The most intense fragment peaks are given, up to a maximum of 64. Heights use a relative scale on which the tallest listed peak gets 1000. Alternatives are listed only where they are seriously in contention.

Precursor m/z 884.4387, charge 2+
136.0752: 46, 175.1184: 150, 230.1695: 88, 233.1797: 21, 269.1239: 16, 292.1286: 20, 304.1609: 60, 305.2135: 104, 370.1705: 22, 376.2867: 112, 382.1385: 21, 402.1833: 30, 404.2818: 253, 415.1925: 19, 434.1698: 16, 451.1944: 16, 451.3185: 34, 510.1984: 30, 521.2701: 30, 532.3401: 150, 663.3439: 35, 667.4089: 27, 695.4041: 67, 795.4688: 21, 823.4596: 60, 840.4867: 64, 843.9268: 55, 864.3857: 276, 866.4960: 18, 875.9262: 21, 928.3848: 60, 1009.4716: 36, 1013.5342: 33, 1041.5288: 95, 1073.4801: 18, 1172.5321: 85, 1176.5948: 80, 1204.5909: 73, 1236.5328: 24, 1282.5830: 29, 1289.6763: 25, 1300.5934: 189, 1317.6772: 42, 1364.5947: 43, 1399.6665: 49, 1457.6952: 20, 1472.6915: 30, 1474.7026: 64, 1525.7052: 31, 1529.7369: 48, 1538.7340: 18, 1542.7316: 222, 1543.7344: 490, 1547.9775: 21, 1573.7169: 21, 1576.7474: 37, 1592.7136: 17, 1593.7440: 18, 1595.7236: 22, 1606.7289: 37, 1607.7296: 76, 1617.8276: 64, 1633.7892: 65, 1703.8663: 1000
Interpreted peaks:
175.1184,y1
304.1609,y2
451.1944,y3
1236.5328,y8
1364.5947,y9
404.2818,b1
532.3401,b2
695.4041,b3
823.4596,b4
1041.5288,b5
1204.5909,b6
1317.6772,b7
1593.7440,b9
434.1698,y3-NH3
663.3439,y5-CH4SO
928.3848,y6-NH3
1009.4716,y7-CH4SO
1172.5321,y8-CH4SO
1300.5934,y9-CH4SO
376.2867,a1
667.4089,a3
795.4688,a4
1013.5342,a5
1176.5948,a6
1289.6763,a7
875.9262,parent-NH3(2+)
510.1984,YQW[Dioxidation] internal
136.0752,Y immonium
305.2135,tag ion
Possible peptides:
#1 [TMTpro]-VQYQW[Dioxidation]YLM[Oxidation]ER - 90%
Modifications: a TMTpro tag on the N-terminus, dioxidation on W5 and oxidation on M8; Molecular formula: C74[13C]7H119N17[15N]2O23S; Calculated monoisotopic mass: 1766.8622 Da; Precursor mass error: +0.3 ppm; Intensity explained: 39%; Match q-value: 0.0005; From protein: NADH dehydrogenase [ubiquinone] 1 alpha subcomplex subunit 1 (Ndufa1, O35683); Protein's organism: Mus musculus; Neutral mass: 1766.863 Da

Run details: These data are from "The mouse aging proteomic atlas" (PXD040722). The origin of the sample is Mus musculus. Sample details: strain: C57BL/6J; genotype: wild type; mixed in run: ages 6, 15, 24 and 30 months. Protein cleavage by trypsin. MS used: Orbitrap Fusion Lumos.